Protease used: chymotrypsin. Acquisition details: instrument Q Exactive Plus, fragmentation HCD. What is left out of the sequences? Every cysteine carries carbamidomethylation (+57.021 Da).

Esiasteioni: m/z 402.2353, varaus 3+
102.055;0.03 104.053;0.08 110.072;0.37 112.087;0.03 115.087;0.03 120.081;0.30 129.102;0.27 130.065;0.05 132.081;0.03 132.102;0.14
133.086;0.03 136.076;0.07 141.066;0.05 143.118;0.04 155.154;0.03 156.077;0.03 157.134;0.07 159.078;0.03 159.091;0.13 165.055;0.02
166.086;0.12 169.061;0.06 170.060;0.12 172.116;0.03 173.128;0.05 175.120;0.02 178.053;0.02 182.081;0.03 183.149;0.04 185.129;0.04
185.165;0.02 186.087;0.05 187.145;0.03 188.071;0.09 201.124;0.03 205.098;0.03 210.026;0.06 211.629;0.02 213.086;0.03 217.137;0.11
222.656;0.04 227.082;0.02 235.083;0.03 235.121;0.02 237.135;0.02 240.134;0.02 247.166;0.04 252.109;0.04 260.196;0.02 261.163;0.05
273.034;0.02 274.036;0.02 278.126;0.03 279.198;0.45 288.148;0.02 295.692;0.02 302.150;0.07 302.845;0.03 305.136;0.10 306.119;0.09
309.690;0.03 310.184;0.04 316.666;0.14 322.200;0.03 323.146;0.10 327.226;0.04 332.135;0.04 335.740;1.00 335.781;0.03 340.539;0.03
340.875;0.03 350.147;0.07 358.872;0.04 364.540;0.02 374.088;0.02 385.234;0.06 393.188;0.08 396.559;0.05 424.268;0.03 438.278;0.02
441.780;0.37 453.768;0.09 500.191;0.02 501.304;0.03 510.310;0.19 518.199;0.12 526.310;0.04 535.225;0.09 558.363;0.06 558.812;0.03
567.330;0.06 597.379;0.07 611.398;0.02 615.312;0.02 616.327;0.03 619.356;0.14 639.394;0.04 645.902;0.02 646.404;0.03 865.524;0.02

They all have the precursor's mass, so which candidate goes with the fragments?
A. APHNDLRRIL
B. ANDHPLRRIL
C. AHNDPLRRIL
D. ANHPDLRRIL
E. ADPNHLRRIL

Result: D, ANHPDLRRIL. The matched b and y ions number 5 for A, 7 for B, 7 for C, 9 for D and 5 for E.

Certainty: 99%
Annotated peaks: imm. H = 110.072, imm. R-NH3 = 112.087, y1 = 132.102, b2-NH3 = 169.061, b2 = 186.087, int PD = 213.086, int HP = 235.121, int NH = 252.109, y4(2+) = 279.198, b3-H2O = 305.136, b3-NH3 = 306.119, b3 = 323.146, y5-NH3(2+) = 327.226, y5(2+) = 335.740, y8(3+) = 340.539, y8(3+) M+1 = 340.875, int HPD = 350.147, precursor-NH3(3+) = 396.559, y7(2+) = 441.780, y8-H2O(2+) = 501.304, y8(2+) = 510.310, b5-NH3 = 518.199, b5 = 535.225, y9-NH3(2+) = 558.812, y9(2+) = 567.330, y7-NH3 = 865.524